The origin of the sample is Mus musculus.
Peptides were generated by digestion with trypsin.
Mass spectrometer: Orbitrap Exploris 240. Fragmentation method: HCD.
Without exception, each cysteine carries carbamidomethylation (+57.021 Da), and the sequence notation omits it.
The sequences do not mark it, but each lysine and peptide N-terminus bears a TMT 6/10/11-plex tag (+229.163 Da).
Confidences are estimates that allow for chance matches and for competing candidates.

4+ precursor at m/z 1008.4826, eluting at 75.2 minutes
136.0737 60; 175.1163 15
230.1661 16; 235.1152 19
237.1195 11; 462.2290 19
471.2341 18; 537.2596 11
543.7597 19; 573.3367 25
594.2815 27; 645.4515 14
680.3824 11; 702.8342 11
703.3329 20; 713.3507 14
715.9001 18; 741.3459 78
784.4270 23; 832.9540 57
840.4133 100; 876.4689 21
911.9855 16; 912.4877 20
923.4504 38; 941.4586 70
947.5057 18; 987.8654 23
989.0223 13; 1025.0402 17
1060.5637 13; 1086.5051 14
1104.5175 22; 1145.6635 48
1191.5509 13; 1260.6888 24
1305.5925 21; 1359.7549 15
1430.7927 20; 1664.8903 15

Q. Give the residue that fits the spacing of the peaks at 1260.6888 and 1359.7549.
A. Gap of 99.0661 observed, consistent with residue mass 99.0684 for valine (V).

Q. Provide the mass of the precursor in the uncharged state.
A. Subtract 1.00728 from the m/z and multiply the result by 4: 4029.901 Da.

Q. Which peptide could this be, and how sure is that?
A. CFGFVTYSNVEEADAAM(+15.99)AASPHAVDGNTVELKR (confidence 99%)

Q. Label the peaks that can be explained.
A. 840.41 [b5], 741.35 [b4], 941.46 [b6], 136.07 [immonium Y], 832.95 [y13++], 1145.66 [y8], 923.45 [b6-H2O], 594.28 [b3], 573.34 [y8++], 1260.69 [y9], 784.43 [y12++], 1104.52 [b7], 1305.59 [b9], 876.47 [y14++], 912.49 [y15++ M+1], 1430.79 [y11], 235.12 [int PH], 715.90 [y11++], 947.51 [y16++], 230.17 [whole tag], 911.99 [y15++], 175.12 [y1], 1664.89 [y13], 1359.75 [y10], 713.35 [a4], 1086.51 [b7-H2O], 645.45 [y3], 1191.55 [b8], 537.26 [b2], 680.38 [y10++]